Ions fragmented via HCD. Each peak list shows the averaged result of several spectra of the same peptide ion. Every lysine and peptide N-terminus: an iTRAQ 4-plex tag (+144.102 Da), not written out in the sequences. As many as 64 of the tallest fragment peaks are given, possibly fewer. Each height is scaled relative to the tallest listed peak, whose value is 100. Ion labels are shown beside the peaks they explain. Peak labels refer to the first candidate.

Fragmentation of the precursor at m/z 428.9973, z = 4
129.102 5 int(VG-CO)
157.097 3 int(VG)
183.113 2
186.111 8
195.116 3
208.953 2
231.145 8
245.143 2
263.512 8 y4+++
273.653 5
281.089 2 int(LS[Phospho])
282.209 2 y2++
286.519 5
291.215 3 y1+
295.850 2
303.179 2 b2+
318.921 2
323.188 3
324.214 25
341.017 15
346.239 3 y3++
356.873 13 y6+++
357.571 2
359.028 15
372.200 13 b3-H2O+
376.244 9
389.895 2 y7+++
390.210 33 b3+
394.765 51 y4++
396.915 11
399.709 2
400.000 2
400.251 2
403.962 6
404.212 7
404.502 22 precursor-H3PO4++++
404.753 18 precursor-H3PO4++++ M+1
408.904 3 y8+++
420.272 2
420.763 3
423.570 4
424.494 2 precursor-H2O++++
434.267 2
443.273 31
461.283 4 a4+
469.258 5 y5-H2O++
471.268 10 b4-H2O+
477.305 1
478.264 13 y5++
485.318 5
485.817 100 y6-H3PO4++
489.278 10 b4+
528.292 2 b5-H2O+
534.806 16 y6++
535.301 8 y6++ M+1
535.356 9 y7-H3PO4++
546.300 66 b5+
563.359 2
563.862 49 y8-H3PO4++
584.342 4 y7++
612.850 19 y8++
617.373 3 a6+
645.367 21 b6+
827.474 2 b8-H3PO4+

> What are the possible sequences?
ASSVGVLS[Phospho]PQKK (confident, 99%)